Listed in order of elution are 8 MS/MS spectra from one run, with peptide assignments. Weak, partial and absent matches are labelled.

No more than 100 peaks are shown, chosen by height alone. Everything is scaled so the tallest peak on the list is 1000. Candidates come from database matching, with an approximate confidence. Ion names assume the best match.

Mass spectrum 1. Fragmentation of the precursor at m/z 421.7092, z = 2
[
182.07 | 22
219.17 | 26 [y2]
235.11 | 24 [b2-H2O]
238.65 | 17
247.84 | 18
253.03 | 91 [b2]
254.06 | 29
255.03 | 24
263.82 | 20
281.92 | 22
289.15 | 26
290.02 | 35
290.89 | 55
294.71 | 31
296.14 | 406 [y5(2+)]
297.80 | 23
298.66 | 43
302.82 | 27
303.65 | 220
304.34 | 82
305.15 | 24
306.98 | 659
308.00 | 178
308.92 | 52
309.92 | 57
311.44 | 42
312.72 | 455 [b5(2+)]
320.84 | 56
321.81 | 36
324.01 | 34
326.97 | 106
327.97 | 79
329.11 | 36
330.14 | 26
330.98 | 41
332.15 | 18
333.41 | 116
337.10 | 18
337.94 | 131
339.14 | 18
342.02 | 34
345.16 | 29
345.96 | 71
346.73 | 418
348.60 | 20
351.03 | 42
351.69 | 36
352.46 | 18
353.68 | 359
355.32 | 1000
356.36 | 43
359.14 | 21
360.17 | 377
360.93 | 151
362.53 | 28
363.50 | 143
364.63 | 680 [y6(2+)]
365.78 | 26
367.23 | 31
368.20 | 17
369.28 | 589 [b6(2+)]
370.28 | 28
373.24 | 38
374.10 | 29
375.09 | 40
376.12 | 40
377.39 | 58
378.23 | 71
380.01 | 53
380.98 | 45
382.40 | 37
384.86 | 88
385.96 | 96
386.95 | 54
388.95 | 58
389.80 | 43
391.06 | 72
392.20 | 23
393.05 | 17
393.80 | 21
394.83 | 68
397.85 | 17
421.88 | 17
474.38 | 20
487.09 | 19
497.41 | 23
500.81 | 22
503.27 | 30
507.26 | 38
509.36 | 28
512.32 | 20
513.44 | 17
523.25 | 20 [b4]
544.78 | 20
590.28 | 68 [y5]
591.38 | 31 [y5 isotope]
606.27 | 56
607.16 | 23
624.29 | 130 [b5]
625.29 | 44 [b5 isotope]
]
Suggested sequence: DHRNTIS
Assignment confidence: 70%

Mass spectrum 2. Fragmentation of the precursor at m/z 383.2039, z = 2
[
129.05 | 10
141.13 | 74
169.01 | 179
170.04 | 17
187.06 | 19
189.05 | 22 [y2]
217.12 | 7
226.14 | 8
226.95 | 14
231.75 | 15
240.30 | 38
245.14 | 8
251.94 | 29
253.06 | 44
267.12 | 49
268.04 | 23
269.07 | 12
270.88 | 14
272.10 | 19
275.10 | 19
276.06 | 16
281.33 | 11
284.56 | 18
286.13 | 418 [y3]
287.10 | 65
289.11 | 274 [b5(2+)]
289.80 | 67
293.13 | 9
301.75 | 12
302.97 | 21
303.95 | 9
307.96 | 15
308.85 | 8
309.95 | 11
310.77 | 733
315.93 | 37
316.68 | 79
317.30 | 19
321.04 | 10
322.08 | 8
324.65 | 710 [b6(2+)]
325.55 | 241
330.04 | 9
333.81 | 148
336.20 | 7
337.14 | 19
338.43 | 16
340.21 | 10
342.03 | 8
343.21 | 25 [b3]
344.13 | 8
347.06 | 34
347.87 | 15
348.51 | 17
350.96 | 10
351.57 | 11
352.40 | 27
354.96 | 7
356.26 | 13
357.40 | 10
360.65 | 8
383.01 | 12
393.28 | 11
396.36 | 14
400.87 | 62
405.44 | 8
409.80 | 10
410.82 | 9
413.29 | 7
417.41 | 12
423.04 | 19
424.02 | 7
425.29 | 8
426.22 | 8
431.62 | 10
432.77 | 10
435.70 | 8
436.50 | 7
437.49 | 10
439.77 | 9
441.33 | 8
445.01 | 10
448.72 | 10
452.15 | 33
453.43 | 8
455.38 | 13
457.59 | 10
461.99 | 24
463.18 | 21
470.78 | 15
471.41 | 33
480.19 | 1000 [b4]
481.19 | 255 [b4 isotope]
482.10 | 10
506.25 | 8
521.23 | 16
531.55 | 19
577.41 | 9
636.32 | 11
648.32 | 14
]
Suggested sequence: DRAHPAV
Assignment confidence: 95%
Mods: none
Elemental formula: C32H52N12O10
Mass error: +0.4 ppm
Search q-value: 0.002
Protein's organism: Schizosaccharomyces pombe

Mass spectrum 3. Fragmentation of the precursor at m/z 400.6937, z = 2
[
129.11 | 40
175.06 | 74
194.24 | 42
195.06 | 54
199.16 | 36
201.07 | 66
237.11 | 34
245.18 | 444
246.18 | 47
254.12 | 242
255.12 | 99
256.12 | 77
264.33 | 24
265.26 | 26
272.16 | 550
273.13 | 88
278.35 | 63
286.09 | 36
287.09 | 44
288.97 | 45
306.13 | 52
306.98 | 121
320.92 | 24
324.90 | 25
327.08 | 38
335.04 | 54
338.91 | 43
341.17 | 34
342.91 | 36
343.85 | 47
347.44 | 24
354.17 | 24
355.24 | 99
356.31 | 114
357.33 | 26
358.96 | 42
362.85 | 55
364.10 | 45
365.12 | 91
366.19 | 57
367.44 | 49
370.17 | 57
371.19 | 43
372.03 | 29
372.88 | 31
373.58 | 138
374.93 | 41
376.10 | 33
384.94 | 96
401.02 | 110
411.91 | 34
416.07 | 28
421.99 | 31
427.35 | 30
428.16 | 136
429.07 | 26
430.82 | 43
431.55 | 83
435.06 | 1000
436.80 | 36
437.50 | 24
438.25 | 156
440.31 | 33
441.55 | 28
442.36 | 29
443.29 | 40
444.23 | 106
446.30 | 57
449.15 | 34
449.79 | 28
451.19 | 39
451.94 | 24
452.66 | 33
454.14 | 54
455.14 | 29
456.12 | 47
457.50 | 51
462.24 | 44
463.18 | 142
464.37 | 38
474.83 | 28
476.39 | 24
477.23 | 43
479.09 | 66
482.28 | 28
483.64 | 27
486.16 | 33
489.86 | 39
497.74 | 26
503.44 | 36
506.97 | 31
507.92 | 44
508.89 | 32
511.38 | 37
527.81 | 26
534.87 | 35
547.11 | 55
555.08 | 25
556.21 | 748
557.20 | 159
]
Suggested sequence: no reliable match

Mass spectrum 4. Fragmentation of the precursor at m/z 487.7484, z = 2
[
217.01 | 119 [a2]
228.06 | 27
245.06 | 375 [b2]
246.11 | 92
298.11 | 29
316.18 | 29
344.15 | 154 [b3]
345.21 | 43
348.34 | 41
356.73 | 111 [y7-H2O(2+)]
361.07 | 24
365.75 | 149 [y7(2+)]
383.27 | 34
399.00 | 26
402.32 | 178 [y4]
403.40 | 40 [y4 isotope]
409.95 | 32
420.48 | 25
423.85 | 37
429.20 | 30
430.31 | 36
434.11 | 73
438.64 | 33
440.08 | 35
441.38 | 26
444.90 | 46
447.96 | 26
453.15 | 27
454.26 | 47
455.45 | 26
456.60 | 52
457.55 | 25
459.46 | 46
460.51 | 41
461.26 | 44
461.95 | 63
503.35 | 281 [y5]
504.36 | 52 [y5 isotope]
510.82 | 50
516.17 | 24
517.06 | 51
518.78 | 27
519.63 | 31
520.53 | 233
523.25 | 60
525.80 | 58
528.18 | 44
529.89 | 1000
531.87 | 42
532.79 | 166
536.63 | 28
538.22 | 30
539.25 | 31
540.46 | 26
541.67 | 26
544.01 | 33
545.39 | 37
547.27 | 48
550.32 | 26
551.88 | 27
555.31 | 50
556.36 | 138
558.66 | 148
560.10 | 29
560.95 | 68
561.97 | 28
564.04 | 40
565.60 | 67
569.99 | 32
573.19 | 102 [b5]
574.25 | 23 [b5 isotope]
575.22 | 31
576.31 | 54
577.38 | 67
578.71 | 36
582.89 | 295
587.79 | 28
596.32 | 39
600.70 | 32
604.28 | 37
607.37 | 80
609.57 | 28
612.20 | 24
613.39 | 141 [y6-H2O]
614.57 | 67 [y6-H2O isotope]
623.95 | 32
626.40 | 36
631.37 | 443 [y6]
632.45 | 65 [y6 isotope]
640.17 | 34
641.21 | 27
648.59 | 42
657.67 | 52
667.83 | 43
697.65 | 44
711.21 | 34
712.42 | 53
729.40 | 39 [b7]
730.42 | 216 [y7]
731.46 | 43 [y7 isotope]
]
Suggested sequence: DEVQTGVAR
Assignment confidence: 90%
Mods: none
Elemental formula: C39H67N13O16
Mass error: -0.6 ppm

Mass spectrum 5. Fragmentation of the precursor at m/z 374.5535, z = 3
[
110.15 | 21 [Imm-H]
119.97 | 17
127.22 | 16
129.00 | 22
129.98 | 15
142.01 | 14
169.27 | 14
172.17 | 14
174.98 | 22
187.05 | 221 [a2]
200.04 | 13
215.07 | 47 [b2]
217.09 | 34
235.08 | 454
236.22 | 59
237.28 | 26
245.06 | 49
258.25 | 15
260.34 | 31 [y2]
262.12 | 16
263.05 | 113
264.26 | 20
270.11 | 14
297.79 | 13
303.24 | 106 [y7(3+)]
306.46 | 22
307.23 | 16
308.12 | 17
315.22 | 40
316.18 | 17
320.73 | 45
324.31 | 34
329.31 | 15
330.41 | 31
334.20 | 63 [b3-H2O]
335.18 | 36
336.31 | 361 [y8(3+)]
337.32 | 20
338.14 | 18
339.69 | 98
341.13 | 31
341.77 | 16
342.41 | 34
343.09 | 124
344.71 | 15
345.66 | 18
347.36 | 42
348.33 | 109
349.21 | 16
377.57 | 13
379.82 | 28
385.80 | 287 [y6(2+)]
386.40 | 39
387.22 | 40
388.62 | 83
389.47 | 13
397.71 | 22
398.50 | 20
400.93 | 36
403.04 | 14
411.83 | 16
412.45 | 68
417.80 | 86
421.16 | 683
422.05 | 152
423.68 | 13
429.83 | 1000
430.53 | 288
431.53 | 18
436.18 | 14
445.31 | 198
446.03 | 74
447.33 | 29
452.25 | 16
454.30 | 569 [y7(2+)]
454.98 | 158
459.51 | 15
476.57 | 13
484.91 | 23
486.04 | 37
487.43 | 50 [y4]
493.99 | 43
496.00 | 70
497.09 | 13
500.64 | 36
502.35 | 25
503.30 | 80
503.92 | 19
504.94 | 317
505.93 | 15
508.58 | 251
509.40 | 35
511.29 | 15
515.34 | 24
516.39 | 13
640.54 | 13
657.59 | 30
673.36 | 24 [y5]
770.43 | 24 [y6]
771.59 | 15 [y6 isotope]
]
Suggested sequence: DVHPWVKKI
Assignment confidence: 99%
Mods: none
Elemental formula: C54H84N14O12
Mass error: -0.6 ppm
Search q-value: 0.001
Protein's organism: Schizosaccharomyces pombe

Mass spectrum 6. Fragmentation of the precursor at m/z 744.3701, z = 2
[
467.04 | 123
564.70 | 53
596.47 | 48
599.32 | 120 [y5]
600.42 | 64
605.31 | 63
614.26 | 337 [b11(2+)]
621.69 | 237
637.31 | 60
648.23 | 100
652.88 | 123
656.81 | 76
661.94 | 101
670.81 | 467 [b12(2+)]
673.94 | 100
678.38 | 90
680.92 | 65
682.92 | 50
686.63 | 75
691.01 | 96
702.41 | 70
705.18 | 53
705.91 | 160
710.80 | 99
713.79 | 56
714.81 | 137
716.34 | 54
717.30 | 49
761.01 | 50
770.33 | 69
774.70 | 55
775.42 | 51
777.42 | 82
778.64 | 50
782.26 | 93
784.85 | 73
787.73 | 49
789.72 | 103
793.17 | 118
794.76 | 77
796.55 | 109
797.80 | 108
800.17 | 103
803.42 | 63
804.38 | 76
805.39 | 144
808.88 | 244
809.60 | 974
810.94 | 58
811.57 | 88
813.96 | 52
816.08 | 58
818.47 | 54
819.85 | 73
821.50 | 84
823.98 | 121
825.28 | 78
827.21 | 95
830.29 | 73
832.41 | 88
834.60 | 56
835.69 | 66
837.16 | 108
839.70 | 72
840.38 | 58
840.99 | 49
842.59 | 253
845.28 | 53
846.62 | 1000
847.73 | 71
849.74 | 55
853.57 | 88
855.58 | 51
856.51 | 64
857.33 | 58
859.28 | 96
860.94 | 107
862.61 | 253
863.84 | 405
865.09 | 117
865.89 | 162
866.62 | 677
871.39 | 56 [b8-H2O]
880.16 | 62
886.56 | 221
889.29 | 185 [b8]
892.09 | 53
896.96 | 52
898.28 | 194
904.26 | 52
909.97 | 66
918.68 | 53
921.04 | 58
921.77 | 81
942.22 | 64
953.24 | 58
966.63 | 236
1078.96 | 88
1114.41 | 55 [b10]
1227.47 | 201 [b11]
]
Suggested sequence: DVSSTYHVPQLLE
Assignment confidence: 50%

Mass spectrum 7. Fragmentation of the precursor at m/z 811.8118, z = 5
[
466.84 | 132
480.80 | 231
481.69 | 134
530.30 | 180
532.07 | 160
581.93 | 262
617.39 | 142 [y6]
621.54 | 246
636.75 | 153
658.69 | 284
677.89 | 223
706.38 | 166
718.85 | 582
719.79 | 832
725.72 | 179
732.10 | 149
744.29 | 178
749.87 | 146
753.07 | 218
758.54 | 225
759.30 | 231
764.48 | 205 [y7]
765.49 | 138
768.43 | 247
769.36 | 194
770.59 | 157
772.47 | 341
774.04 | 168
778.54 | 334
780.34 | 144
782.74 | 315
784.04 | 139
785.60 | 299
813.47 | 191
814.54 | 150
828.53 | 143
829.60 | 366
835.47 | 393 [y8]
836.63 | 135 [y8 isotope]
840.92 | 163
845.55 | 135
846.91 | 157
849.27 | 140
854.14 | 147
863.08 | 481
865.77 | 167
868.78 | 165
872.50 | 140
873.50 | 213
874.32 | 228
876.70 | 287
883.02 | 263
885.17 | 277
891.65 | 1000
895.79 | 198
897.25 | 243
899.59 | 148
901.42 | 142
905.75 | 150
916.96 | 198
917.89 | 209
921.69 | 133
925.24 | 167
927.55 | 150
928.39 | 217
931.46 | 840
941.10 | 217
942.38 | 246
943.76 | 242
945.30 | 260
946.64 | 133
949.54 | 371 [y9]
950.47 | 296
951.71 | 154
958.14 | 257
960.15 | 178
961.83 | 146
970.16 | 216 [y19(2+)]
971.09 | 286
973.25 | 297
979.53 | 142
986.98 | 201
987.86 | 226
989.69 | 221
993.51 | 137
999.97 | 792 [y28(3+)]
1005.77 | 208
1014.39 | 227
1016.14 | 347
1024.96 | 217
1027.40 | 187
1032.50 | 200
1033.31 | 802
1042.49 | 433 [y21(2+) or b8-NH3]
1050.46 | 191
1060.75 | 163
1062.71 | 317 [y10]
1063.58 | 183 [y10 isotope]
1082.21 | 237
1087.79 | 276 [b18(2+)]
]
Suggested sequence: DYLRQHFVSC(cam)RPWNLGSGTGSTVFQVLNAFSKAVGR
Assignment confidence: 98%
Mods: carbamidomethylation on C10
Elemental formula: C181H276N54O51S
Mass error: -3.9 ppm
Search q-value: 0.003
Protein's organism: Schizosaccharomyces pombe

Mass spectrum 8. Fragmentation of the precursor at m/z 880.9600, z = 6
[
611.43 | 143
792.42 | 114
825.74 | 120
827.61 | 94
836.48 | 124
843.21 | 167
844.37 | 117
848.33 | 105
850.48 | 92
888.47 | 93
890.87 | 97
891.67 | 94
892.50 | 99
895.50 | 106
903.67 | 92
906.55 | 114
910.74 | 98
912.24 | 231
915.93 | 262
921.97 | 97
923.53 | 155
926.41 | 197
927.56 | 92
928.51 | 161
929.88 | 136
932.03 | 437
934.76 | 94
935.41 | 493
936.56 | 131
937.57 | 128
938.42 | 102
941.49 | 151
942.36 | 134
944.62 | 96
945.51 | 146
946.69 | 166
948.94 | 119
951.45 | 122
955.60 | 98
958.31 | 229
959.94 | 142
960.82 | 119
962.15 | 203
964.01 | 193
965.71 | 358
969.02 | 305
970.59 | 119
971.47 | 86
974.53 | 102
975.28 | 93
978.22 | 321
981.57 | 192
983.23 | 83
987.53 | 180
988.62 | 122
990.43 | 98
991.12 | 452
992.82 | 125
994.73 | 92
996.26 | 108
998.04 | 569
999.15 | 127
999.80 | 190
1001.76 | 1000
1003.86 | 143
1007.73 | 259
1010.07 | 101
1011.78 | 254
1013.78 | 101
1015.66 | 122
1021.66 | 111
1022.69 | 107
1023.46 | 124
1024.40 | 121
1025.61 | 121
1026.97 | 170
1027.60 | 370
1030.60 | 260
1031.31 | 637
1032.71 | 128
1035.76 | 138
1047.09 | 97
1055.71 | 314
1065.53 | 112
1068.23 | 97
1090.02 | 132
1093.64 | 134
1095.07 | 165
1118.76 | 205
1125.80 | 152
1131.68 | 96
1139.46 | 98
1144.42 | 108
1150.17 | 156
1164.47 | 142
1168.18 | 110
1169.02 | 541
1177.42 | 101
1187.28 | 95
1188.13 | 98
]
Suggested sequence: unidentified

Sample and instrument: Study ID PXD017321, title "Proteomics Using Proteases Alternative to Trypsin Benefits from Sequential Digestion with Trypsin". Species of origin: Schizosaccharomyces pombe OY26. Conditions of this sample: strain: oy26; material: whole cell lysate; extract: in-gel digest with AspN. enzyme=Asp-N. The peptide ions were fragmented by CID; the mass spectrometer was LTQ Orbitrap Elite. Low-resolution MS/MS; allow 0.5 m/z on fragment masses.